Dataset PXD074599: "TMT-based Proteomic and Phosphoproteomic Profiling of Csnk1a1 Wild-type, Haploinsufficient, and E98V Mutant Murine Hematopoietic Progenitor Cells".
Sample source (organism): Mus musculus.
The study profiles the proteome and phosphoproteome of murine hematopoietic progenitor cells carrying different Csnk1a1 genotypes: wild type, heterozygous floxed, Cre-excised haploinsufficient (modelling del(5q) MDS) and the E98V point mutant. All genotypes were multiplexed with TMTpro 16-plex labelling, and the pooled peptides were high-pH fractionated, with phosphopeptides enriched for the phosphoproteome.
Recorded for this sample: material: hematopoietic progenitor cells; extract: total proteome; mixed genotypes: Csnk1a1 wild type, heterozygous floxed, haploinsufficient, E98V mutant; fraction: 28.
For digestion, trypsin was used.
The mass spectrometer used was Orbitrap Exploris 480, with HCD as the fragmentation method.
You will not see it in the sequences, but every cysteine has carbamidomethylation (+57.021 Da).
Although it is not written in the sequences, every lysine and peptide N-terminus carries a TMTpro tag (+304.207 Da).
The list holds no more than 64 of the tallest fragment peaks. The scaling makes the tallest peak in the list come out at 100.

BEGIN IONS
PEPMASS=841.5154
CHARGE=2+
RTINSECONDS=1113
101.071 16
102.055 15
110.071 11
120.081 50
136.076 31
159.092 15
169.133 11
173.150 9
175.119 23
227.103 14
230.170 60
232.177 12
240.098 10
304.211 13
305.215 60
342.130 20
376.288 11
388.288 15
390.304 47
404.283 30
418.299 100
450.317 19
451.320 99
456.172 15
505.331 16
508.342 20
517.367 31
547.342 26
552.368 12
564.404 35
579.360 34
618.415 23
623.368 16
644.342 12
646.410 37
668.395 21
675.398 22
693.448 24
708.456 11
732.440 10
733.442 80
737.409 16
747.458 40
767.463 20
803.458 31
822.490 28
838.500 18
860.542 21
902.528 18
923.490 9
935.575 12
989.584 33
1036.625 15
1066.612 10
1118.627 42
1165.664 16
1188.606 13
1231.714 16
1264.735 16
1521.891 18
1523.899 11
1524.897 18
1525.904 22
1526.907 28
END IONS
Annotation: 102.06 [Imm-E]; 305.22 [whole tag]; 390.30 [a(1)]; 418.30 [b(1)]; 451.32 [y(1)]; 517.37 [b(2)]; 564.40 [y(2)]; 618.42 [a(3)]; 646.41 [b(3)]; 693.45 [y(3)]; 747.46 [b(4)]; 822.49 [y(4)]; 860.54 [b(5)]; 935.58 [y(5)]; 989.58 [b(6)]; 1036.63 [y(6)]; 1118.63 [b(7)]; 1165.66 [y(7)]; 1231.71 [b(8)]; 1264.74 [y(8)]
Assignment: IVETIEELK
Confidence: 99%
Close rivals: nothing close
Modified residues: only the fixed ones; Formula: C64[13C]14H134N12[15N]4O23; Monoisotopic mass: 1681.0159 Da; Explained intensity: 44%; Cleavages seen: 8 of 8; Organism: Mus musculus; Observed mass: 1681.016 Da; Stretches of unproven order: none